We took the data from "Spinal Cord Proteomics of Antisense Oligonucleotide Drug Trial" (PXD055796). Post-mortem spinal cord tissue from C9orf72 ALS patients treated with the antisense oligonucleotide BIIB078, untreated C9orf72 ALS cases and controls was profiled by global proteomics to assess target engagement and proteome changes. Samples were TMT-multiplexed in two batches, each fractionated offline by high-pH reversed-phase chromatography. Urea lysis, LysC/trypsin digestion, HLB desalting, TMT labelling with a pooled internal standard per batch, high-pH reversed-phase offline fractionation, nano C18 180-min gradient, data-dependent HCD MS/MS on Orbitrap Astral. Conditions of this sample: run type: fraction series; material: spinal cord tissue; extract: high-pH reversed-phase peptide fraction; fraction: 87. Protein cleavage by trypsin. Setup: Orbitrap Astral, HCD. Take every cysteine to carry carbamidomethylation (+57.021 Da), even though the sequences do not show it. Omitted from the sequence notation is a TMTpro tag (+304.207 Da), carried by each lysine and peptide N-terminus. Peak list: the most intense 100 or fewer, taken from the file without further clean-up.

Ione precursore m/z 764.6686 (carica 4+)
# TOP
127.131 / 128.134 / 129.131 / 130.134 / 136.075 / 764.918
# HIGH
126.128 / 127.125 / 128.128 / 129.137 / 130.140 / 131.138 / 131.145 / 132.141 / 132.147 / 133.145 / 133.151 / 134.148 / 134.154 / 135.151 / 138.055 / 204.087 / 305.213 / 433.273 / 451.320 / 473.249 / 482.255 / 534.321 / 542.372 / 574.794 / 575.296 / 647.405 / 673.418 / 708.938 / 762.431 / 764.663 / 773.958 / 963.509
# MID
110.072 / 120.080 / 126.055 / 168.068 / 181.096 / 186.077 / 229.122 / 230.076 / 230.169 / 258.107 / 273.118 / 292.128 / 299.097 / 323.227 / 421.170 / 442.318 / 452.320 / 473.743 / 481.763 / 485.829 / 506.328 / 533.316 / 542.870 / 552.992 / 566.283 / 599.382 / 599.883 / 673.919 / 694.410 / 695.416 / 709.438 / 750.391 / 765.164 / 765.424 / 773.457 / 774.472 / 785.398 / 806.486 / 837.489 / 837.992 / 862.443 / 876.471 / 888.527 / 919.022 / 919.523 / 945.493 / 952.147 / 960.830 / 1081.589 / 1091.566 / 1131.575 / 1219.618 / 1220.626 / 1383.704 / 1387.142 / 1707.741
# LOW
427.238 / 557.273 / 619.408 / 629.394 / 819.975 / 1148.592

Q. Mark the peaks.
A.
451.320  y1 +K
442.318  y2++ +K
485.829  y3++ +S
542.372  y4++ +I
599.883  y5++ +D
673.418  y6++ +F
708.938  y7++ +A
773.457  y8++ +E
837.489  y9++ +Q
919.022  y10++ +Y
433.273  b1 +Q
534.321  b2 +T
647.405  b3 +I
762.431  b4 +D
876.471  b5 +N
963.509  b6 +S
1091.566  b7 +Q
1148.592  b8 +G
1219.618  b9 +A
1081.589  y14-H2O++
629.394  b3-H2O
945.493  b6-H2O
506.328  a2
619.408  a3
764.663  precursor++++
230.076  int DN
258.107  int QE
273.118  int SQG
292.128  int YQ
421.170  int YQE
120.080  immonium F
136.075  immonium Y
305.213  intact tag
126.128  tag reporter
127.125  tag reporter
127.131  tag reporter
128.128  tag reporter
128.134  tag reporter
129.131  tag reporter
129.137  tag reporter
130.134  tag reporter
130.140  tag reporter
131.138  tag reporter
131.145  tag reporter
132.141  tag reporter
132.147  tag reporter
133.145  tag reporter
133.151  tag reporter
134.148  tag reporter
134.154  tag reporter
135.151  tag reporter
452.320  y1 iso1
542.870  y4++ iso1
673.919  y6++ iso1
709.438  y7++ iso1
764.918  precursor++++ iso1
765.164  precursor++++ iso2
773.958  y8++ iso1
837.992  y9++ iso1
919.523  y10++ iso1
1220.626  b9 iso1

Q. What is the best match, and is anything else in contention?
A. QTIDNSQGAYQEAFDISKK, firm, 99%

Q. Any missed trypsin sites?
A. Cleavage did not occur after K18; the total is 1.